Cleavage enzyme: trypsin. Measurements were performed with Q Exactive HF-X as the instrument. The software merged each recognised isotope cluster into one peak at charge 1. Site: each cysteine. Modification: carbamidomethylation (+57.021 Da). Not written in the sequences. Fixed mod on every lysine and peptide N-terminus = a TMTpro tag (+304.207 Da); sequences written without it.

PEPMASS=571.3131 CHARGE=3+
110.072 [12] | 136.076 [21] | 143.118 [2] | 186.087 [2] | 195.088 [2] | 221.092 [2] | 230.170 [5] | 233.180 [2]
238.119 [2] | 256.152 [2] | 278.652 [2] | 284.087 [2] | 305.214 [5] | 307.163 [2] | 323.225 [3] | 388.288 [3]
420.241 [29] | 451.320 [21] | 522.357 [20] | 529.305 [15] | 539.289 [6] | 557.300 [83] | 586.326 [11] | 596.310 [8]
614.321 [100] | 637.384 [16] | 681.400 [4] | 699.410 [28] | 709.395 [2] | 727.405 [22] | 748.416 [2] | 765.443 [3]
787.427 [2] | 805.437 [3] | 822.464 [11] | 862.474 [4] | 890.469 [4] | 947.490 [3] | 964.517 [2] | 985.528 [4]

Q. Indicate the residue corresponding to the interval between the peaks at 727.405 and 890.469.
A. The gap is 163.064, which matches tyrosine (Y), residue mass 163.063.

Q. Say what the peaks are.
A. immonium H (110.072), immonium Y (136.076), internal-GQ (186.087), internal-HG (195.088), internal-YG (221.092), cleaved tag (305.214), b1 (420.241), y1 (451.320), y2 (522.357), a2 (529.305), b2-H2O (539.289), b2 (557.300), a3 (586.326), b3-H2O (596.310), b3 (614.321), y3 (637.384), a4 (699.410), b4-H2O (709.395), b4 (727.405), y4-NH3 (748.416), y4 (765.443), y5-NH3 (805.437), y5 (822.464), a5 (862.474), b5 (890.469), b6 (947.490), y6 (985.528)

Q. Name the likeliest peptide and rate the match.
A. N[Deamidated]HGLYGQDAK, probability 99%

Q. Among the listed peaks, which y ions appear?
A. y1, y2, y3, y4, y5 and y6.

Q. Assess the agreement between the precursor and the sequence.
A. The calculated m/z equals 571.3135; accordingly, the error equals -0.7 ppm.

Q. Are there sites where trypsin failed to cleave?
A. Missed sites: 0.

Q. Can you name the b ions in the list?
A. b1, b2, b3, b4, b5 and b6.